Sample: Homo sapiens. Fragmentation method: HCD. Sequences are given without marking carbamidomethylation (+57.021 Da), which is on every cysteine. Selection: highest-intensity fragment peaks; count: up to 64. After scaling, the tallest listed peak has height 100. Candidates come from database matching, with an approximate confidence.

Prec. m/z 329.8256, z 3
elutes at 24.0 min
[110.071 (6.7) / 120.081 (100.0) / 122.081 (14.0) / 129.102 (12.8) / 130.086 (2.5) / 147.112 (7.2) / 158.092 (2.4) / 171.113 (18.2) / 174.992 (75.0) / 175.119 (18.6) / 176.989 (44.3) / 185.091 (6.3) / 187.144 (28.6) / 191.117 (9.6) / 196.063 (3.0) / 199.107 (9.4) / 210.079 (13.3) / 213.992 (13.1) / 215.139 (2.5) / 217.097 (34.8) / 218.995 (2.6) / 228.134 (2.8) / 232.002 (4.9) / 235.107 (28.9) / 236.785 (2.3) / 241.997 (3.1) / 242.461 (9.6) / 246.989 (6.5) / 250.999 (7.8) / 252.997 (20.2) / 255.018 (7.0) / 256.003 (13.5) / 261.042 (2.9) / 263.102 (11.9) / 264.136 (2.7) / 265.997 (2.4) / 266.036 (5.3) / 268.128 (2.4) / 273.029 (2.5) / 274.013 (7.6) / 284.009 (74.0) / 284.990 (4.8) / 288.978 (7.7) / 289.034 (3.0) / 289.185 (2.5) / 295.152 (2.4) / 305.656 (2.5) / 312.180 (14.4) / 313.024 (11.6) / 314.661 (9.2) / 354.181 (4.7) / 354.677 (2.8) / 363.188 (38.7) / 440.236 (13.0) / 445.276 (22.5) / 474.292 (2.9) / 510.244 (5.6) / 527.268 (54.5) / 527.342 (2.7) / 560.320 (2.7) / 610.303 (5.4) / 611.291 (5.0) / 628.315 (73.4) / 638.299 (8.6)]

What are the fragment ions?
110.071	Imm-H
120.081	Imm-F
158.092	y1-17
171.113	internal PT-28
175.119	y1
199.107	internal PT
235.107	a2
242.461	y6(3+)
263.102	b2
264.136	y4(2+)
295.152	y2-17
305.656	y5-18(2+)
312.180	y2
314.661	y5(2+)
354.181	y6-18(2+)
354.677	y6-17(2+)
363.188	y6(2+)
440.236	y3
510.244	y4-17
527.268	y4
610.303	y5-18
611.291	y5-17
628.315	y5

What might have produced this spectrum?
#1 FDPTSQHR (99%)